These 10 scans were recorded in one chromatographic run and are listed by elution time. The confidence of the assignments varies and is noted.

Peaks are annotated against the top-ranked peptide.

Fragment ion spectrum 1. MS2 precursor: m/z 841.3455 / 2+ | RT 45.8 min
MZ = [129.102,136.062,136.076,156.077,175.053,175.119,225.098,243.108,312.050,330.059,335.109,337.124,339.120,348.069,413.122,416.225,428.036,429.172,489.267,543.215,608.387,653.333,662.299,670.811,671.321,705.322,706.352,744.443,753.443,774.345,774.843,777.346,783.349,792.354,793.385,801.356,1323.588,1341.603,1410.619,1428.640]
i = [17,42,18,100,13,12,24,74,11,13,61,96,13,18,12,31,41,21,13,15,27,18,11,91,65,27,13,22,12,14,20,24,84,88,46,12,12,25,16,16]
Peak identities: 156.08 y1; 243.11 y2; 429.17 y4; 543.22 y5; 670.81 y13 2+; 225.10 y2-H2O; 1323.59 y13-NH3; 662.30 y13-NH3 2+; 705.32 y14-H3PO4 2+; 1341.60 b14-H3PO4; 1428.64 b15-H3PO4; 792.35 precursor-H3PO4 2+
Hits:
* SSS[Phospho]PRGEASSLNGESH (90%)
Calculated mass: 1680.6741 Da; Bond coverage: 5 of 15; Stretches of unproven order: S1-S3, P4-L11, G13-E14

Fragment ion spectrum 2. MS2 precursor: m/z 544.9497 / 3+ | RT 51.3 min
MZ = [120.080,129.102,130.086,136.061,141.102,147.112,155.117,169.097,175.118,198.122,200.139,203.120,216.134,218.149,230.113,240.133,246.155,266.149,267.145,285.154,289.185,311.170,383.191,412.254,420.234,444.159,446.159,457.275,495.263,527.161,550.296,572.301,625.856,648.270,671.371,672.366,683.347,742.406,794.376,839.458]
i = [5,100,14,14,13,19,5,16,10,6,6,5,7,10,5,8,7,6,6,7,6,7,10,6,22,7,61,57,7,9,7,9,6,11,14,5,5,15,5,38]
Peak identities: 147.11 y1; 218.15 y2; 289.19 y3; 457.28 y5; 572.30 y6; 671.37 y7; 742.41 y8; 839.46 y9; 420.23 y9 2+; 625.86 y13 2+; 216.13 b2; 794.38 b7; 129.10 y1-H2O; 130.09 y1-NH3; 200.14 y2-H2O; 198.12 b2-H2O; 285.15 b3-H3PO4; 648.27 b6-H2O; 141.10 int(PA-CO); 169.10 int(PA); 240.13 int(PAA); 311.17 int(PAAA); 383.19 int(PAVD); 412.25 int(PSVK)
Hits:
* KSS[Phospho]PSVKPAVDPAAAK (95%)
Calculated mass: 1631.8284 Da; Bond coverage: 10 of 15; Stretches of unproven order: K1-S2, P4-K7, P12-A13

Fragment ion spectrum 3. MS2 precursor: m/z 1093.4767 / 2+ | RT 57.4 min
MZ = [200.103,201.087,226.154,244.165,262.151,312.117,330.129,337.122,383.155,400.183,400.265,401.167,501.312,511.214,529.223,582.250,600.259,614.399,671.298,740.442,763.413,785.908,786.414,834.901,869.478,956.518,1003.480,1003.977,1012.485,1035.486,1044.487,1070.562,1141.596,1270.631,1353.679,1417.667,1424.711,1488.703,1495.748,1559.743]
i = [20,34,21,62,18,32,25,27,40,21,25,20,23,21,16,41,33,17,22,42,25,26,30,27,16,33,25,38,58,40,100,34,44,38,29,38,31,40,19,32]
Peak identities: 244.17 y2; 400.27 y3; 501.31 y4; 614.40 y5; 201.09 b2; 330.13 b3; 401.17 b4; 529.22 b5; 600.26 b6; 671.30 b7; 226.15 y2-H2O; 740.44 y7-H3PO4; 869.48 y8-H3PO4; 956.52 y9-H3PO4; 1070.56 y10-H3PO4; 1141.60 y11-H3PO4; 1270.63 y12-H3PO4; 1417.67 y13-H3PO4; 1488.70 y14-H3PO4; 1559.74 y15-H3PO4; 312.12 b3-H2O; 383.16 b4-H2O; 511.21 b5-H2O; 582.25 b6-H2O; 1044.49 precursor-H3PO4 2+; 200.10 int(AQ); 400.18 int(AEAQ)
Hits:
* EAEAQAAM[Oxidation]EANSEGS[Phospho]LTRPK (98%)
Calculated mass: 2184.9358 Da; Bond coverage: 10 of 19; Stretches of unproven order: E1-A2, M8-S15, P19-K20

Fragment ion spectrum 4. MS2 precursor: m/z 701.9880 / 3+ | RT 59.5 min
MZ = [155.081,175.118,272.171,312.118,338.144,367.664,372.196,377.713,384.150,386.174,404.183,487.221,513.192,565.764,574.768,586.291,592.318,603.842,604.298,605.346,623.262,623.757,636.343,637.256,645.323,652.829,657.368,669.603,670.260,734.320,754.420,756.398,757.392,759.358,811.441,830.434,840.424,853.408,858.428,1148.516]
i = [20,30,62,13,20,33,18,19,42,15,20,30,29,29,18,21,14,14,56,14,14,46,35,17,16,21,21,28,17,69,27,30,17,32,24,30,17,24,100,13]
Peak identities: 175.12 y1; 272.17 y2; 734.32 y6; 367.66 y6 2+; 623.76 y12 2+; 645.32 b7; 759.36 b9; 858.43 b10; 636.34 y6-H3PO4; 574.77 y12-H3PO4 2+; 840.42 b10-H2O; 830.43 a10; 155.08 int(PG); 384.15 int(PGGGD); 513.19 int(PGGGDE)
Hits:
* KSSEGGVGGVPGGGDEPPTS[Phospho]PR (80%)
* KSSEGGVGGVPGGGDEPPT[Phospho]SPR (10%)
These differ only in where the modification sits.

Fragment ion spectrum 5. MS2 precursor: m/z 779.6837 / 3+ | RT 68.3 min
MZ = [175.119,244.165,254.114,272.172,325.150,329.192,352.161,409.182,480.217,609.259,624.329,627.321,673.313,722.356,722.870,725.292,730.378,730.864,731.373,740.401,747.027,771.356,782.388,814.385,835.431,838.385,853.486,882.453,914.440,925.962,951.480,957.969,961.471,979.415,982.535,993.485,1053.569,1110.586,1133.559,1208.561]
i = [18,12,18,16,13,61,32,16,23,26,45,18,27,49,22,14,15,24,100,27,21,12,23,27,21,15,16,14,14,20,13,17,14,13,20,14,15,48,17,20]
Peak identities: 175.12 y1; 814.39 y16 2+; 914.44 y18 2+; 957.97 y19 2+; 993.49 y20 2+; 782.39 y16-CH4SO 2+; 882.45 y18-CH4SO 2+; 925.96 y19-CH4SO 2+; 254.11 b3-H3PO4; 325.15 b4-H3PO4; 747.03 precursor-H3PO4 3+
Hits:
* S[Phospho]PSASSLSSM[Oxidation]SSVASSVSSRPSR (50%)
* SPS[Phospho]ASSLSSM[Oxidation]SSVASSVSSRPSR (10%)
These differ only in where the modification sits.

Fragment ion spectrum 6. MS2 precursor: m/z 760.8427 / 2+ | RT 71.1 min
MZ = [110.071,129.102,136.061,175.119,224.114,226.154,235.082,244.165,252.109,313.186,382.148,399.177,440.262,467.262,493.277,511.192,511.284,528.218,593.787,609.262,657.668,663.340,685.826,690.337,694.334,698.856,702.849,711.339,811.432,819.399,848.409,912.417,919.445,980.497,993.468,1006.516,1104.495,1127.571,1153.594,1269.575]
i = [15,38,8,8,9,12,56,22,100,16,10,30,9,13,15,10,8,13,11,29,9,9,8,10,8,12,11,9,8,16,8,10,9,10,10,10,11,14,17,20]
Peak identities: 244.17 y2; 609.26 y5; 819.40 y7; 993.47 y9; 1269.58 y11; 252.11 b2; 399.18 b3; 528.22 b4; 912.42 b8; 129.10 y1-H2O; 226.15 y2-H2O; 313.19 y3-H3PO4; 511.28 y5-H3PO4; 1104.50 y10-H2O; 235.08 b2-NH3; 382.15 b3-NH3; 511.19 b4-NH3; 224.11 a2; 110.07 immonium H
Hits:
* NHFESSPLPTS[Phospho]PK (95%)
Calculated mass: 1519.6708 Da; Bond coverage: 6 of 12; Stretches of unproven order: N1-H2, P7-L8, P9-S11, P12-K13

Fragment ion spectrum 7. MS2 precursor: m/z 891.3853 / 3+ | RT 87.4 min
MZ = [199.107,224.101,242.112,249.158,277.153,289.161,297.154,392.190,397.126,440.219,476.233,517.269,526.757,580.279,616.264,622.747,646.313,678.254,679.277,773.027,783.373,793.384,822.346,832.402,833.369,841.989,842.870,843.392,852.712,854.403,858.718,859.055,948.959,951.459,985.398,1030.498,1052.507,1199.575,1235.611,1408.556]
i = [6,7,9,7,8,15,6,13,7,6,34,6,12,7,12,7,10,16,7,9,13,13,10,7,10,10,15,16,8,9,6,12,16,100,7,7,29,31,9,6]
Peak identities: 517.27 y4; 646.31 y5; 783.37 y6; 392.19 y6 2+; 854.40 y7; 951.46 y8; 476.23 y8 2+; 1052.51 y9; 526.76 y9 2+; 1199.58 y10; 948.96 y17 2+; 843.39 y15-NH3 2+; 678.25 b6-H3PO4; 858.72 precursor-H3PO4 3+; 199.11 int(TP); 859.06 precursor-H3PO4 3+ iso1
Hits:
* TSS[Phospho]PRS[Phospho]PPSSSEIFTPAHEENVR (50%)
* TS[Phospho]SPRS[Phospho]PPSSSEIFTPAHEENVR (15%)
* T[Phospho]SSPRS[Phospho]PPSSSEIFTPAHEENVR (10%)
These differ only in where the modification sits.

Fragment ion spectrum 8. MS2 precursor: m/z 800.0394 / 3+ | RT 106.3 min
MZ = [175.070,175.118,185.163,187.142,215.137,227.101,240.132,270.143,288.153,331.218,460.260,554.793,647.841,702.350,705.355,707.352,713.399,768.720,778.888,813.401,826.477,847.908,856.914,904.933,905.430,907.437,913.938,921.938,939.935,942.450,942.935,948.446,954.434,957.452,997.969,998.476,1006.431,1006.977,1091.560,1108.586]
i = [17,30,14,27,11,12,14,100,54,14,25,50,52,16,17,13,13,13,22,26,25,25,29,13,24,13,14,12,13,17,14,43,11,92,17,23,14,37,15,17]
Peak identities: 175.12 y1; 331.22 y2; 460.26 y3; 1108.59 y9; 554.79 y9 2+; 647.84 y11 2+; 705.36 y12 2+; 778.89 y13 2+; 1006.43 y17 2+; 175.07 b2; 288.15 b3; 1091.56 y9-NH3; 813.40 y14-H3PO4 2+; 856.91 y15-H3PO4 2+; 913.94 y16-H3PO4 2+; 957.45 y17-H3PO4 2+; 1006.98 y18-H3PO4 2+; 270.14 b3-H2O
Hits:
* SSIVSNSS[Phospho]FDSVPVSLHDERR (90%)
* SSIVSNS[Phospho]SFDSVPVSLHDERR (5%)
These differ only in where the modification sits.
Calculated mass: 2397.0962 Da; Bond coverage: 10 of 20; Stretches of unproven order: S5-S8, S11-V12, P13-D18

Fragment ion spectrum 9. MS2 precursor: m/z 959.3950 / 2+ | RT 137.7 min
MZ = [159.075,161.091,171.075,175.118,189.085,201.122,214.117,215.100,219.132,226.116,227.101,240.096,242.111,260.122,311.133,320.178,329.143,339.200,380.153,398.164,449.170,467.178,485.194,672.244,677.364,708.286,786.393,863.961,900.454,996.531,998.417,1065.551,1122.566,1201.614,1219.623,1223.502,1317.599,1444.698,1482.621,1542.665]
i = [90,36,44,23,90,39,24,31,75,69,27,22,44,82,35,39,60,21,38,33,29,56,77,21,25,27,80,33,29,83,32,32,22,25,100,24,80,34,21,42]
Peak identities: 219.13 y2; 320.18 y3; 786.39 y7; 996.53 y9; 1317.60 y12; 159.08 b2; 260.12 b3; 201.12 y2-H2O; 1065.55 y10-H3PO4; 1122.57 y11-H3PO4; 1219.62 y12-H3PO4; 242.11 b3-H2O; 329.14 b4-H3PO4; 161.09 int(TS-CO); 171.08 int(TS-H2O); 189.09 int(TS)
Hits:
* SATS[Phospho]SSPGS[Phospho]PIHSLETSL (50%)
* SATSSS[Phospho]PGS[Phospho]PIHSLETSL (30%)
* SAT[Phospho]SSSPGS[Phospho]PIHSLETSL (5%)
* SATSS[Phospho]SPGS[Phospho]PIHSLETSL (5%)
These differ only in where the modification sits.

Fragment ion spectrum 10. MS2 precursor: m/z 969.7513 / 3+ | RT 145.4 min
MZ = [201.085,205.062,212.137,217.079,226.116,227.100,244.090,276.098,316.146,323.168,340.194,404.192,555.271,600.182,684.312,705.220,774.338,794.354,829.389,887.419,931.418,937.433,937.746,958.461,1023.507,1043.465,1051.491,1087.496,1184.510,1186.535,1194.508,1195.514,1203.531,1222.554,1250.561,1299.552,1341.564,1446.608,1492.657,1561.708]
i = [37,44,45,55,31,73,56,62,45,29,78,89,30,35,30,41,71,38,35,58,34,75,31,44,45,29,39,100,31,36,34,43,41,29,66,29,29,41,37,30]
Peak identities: 404.19 b4; 774.34 b8; 887.42 b9; 958.46 b10; 1087.50 b11; 1250.56 b12; 217.08 y2-H2O; 705.22 y7-H3PO4; 1184.51 y11-H3PO4; 1299.55 y12-H3PO4; 1446.61 y13-H3PO4; 1203.53 y22-H3PO4 2+; 212.14 b2-CH4SO; 340.19 b4-CH4SO; 1023.51 b11-CH4SO; 937.43 b17-NH3 2+; 201.09 int(AE); 205.06 int(M[Oxidation]G); 226.12 int(GAP); 227.10 int(PE); 244.09 int(NE); 276.10 int(M[Oxidation]GA); 555.27 int(PESGLA)
Hits:
* KM[Oxidation]GAPESGLAEYLFDKHTLGDS[Phospho]DNES (65%)
* KM[Oxidation]GAPESGLAEYLFDKHT[Phospho]LGDSDNES (15%)
* KM[Oxidation]GAPESGLAEYLFDKHTLGDSDNES[Phospho] (10%)
These differ only in where the modification sits.

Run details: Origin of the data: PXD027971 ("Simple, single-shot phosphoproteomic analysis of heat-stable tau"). The study covers Macaca mulatta and Rattus norvegicus. The sample: material: dorsolateral prefrontal cortex; time: 25.3 years of age; age group: aged; extract: heat-stable fraction, TiO2 phosphopeptide enrichment. Cleaved with trypsin. MS instrument: Q Exactive.